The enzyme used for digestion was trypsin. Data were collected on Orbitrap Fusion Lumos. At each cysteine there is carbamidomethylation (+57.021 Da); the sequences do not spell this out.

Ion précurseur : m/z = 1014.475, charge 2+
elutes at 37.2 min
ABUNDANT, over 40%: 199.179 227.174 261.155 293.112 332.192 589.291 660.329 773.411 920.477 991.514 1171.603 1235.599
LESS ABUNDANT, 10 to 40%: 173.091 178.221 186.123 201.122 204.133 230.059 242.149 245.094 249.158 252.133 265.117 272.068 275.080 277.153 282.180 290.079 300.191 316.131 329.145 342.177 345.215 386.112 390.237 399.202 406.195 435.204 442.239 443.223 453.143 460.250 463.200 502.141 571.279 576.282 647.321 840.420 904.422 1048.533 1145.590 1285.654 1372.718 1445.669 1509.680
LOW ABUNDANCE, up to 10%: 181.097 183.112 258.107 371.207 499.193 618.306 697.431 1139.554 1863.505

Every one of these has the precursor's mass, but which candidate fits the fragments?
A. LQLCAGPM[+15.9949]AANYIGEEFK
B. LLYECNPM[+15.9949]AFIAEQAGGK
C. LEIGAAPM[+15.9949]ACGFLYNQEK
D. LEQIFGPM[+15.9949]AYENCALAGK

Candidate B.

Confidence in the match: 99%
Annotated peaks:
  204.133 y2+
  261.155 y3+
  332.192 y4+
  460.250 y5+
  589.291 y6+
  660.329 y7+
  773.411 y8+
  920.477 y9+
  991.514 y10+
  1235.599 y12+
  618.306 y12++
  1509.680 y14+
  227.174 b2+
  390.237 b3+
  186.123 y2-H2O+
  443.223 y5-NH3+
  571.279 y6-H2O+
  1171.603 y12-CH4SO+
  1285.654 y13-CH4SO+
  1445.669 y14-CH4SO+
  199.179 a2+
  245.094 internal PM[+15.9949]
  249.158 internal LY-CO
  258.107 internal EQ
  265.117 internal YE-CO
  272.068 internal EC-H2O
  275.080 internal CN
  277.153 internal LY
  290.079 internal EC
  293.112 internal YE
  316.131 internal PM[+15.9949]A
  329.145 internal AEQ
  406.195 internal LYE
  453.143 internal YEC
  463.200 internal PM[+15.9949]AF
  576.282 internal PM[+15.9949]AFI
  647.321 internal PM[+15.9949]AFIA